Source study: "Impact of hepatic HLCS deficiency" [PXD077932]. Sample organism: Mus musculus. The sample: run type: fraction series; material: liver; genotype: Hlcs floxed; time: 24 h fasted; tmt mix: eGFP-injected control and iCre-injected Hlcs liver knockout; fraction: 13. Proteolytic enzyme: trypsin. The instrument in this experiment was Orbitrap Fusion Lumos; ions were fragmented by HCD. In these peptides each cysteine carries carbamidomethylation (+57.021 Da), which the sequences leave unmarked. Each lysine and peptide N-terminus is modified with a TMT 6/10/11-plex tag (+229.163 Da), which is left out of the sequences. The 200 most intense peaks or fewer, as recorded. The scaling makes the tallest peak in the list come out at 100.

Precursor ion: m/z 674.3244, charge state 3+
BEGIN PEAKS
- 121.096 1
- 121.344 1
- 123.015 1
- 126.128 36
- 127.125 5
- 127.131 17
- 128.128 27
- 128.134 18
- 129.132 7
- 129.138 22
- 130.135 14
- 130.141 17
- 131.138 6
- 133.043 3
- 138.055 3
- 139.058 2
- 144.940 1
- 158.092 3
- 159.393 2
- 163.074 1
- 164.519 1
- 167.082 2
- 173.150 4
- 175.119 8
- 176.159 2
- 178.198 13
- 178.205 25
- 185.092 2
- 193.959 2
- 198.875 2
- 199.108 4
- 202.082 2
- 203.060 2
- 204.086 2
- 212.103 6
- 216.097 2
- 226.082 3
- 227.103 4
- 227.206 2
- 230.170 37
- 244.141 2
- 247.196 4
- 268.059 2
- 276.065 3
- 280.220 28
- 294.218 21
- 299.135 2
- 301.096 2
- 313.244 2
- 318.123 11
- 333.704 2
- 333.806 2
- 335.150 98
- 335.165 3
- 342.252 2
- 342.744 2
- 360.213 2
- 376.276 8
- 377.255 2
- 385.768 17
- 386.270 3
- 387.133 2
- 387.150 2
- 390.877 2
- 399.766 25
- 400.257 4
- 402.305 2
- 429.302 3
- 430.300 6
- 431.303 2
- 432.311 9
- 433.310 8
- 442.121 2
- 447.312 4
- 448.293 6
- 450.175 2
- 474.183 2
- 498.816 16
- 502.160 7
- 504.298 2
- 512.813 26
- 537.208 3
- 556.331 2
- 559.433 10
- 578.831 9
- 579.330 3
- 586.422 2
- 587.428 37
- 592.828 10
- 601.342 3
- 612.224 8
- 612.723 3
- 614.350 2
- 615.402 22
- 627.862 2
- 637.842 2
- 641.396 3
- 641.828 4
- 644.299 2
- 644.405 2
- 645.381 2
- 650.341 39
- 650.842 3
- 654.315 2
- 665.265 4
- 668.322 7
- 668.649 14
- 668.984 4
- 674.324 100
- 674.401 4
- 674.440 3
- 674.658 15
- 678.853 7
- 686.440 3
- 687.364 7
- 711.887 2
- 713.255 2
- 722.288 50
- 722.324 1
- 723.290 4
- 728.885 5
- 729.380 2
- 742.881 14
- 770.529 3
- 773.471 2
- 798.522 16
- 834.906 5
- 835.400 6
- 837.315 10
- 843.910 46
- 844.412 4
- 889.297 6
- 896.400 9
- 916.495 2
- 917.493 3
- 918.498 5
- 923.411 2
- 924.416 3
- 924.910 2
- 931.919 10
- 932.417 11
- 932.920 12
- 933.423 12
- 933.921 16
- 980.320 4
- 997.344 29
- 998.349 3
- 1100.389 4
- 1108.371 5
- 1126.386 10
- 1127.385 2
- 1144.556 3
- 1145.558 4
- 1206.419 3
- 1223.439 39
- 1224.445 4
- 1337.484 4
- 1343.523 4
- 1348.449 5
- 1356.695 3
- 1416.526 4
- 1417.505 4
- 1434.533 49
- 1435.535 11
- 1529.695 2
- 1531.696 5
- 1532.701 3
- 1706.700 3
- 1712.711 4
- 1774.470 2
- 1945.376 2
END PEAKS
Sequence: KPNPECDGQSDCR
Estimated confidence: almost certain, 99%
Lower-ranked matches: n/a
Molecular formula: C75[13C]8H135N23[15N]2O29S2
Monoisotopic mass: 2019.9508 Da
Bonds covered: 12 of 12
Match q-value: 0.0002
Neutral mass: 2019.951 Da
Order taken from the database: none
Explained peaks: 126.128 is reporter | 127.125 is reporter | 127.131 is reporter | 128.128 is reporter | 128.134 is reporter | 129.132 is reporter | 129.138 is reporter | 130.135 is reporter | 130.141 is reporter | 131.138 is reporter | 133.043 is Imm-C(cam) | 158.092 is y1-NH3 | 175.119 is y1 | 199.108 is int. PE-CO | 212.103 is int. PN | 216.097 is int. QS | 227.103 is int. PE | 230.170 is intact tag | 276.065 is int. CD | 294.218 is b1++ | 318.123 is y2-NH3 | 335.150 is y2 | 342.744 is b2++ | 387.133 is int. PEC | 399.766 is b3++ | 448.293 is b4++ | 450.175 is y3 | 502.160 is int. PECD | 504.298 is b5-NH3++ | 512.813 is b5++ | 537.208 is y4 | 559.433 is a1 | 587.428 is b1 | 592.828 is b6++ | 612.224 is y10++ | 612.723 is y10++ M+1 | 641.828 is b7-NH3++ | 650.341 is b7++ | 650.842 is b7++ M+1 | 665.265 is y5 | 668.322 is p-H2O+++ | 668.649 is p-NH3+++ | 668.984 is p-NH3+++ M+1 | 674.324 is p+++ | 674.658 is p+++ M+1 | 678.853 is b8++ | 713.255 is int. PNPECD | 722.288 is y6 | 723.290 is y6 M+1 | 742.881 is b9++ | 770.529 is a3 | 798.522 is b3 | 834.906 is b11-H2O++ | 835.400 is b11-NH3++ | 837.315 is y7 | 843.910 is b11++ | 844.412 is b11++ M+1 | 980.320 is y8-NH3 | 997.344 is y8 | 998.349 is y8 M+1 | 1108.371 is y9-H2O | 1126.386 is y9 | 1127.385 is y9 M+1 | 1206.419 is y10-NH3 | 1223.439 is y10 | 1224.445 is y10 M+1 | 1337.484 is y11 | 1356.695 is b8 | 1416.526 is y12-H2O | 1417.505 is y12-NH3 | 1434.533 is y12 | 1435.535 is y12 M+1